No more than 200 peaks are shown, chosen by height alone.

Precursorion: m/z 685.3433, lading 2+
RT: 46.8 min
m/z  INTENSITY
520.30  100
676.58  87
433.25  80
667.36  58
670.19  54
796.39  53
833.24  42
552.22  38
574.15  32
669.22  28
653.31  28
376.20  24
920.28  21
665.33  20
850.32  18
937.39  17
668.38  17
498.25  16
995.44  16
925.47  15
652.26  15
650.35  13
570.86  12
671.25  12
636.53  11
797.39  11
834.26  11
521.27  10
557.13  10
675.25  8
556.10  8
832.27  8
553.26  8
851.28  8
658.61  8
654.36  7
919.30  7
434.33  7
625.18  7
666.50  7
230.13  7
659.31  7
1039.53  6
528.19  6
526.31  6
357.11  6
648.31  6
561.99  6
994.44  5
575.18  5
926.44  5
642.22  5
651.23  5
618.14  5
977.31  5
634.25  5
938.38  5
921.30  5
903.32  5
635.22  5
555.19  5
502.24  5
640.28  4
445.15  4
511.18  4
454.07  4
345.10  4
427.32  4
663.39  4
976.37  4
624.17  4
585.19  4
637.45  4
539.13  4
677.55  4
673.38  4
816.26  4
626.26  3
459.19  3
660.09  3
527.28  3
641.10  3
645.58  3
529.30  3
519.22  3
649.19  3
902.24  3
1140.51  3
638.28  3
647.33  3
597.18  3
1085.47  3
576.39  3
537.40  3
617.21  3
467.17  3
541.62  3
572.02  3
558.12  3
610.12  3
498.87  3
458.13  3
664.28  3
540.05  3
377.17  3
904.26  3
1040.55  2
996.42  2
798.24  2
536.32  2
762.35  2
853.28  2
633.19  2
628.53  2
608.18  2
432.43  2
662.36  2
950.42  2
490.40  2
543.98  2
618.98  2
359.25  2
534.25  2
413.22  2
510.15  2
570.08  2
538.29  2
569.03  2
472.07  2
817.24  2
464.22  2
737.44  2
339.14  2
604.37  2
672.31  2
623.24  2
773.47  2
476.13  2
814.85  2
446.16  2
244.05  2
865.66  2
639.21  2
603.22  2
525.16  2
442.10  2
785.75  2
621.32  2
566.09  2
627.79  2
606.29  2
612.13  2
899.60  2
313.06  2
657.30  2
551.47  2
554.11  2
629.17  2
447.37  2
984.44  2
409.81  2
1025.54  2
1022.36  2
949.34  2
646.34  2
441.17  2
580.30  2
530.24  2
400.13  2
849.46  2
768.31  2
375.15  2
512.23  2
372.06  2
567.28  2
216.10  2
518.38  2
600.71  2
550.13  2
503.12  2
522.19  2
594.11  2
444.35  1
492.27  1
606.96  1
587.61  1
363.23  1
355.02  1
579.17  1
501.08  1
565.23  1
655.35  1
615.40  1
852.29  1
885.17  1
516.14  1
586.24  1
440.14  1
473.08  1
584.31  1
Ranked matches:
* DNTNEIYSGK(tmt) (prob. 0.99)
Chemical formula: C55[13C]4H93N14[15N]O22 | Theoretical neutral mass: 1368.6724 Da | Mass error: -0.3 ppm | Explained intensity: 56% | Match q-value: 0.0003 | Protein: Integrin beta-1 (ITGB1, P05556) | Neutral mass: 1368.672 Da | Stretches of unproven order: D1-N2, I6-Y7
Annotation:
520.30	y3
676.58	precursor-H2O(2+)
433.25	y2
670.19	b6-NH3
796.39	y5
833.24	b7-NH3
574.15	b5
669.22	b6-H2O
376.20	y1
920.28	b8-NH3
665.33	y4-H2O
850.32	b7
937.39	b8
925.47	y6
570.86	y8(2+)
671.25	b6-NH3 isotope
797.39	y5 isotope
834.26	b7-NH3 isotope
521.27	y3 isotope
557.13	b5-NH3
556.10	b5-H2O
832.27	b7-H2O
851.28	b7 isotope
919.30	b8-H2O
434.33	y2 isotope
666.50	y4-H2O isotope
230.13	b2
1039.53	y7
994.44	b9
575.18	b5 isotope
926.44	y6 isotope
977.31	b9-NH3
938.38	b8 isotope
921.30	b8-NH3 isotope
502.24	y3-H2O
445.15	b4
976.37	b9-H2O
558.12	b5-NH3 isotope
377.17	y1 isotope
1040.55	y7 isotope
359.25	y1-NH3
503.12	y3-H2O isotope

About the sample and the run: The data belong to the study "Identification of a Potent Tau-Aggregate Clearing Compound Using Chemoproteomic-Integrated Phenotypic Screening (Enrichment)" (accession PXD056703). This one is from Homo sapiens. Sample conditions: strain: SH-SY5Y; material: cell lysate; extract: streptavidin enrichment of probe-labelled proteins. Digestion was done with trypsin. The fragmentation method was CID, and the measurements were made on Orbitrap Fusion Lumos. Low-resolution MS/MS; allow 0.5 m/z on fragment masses.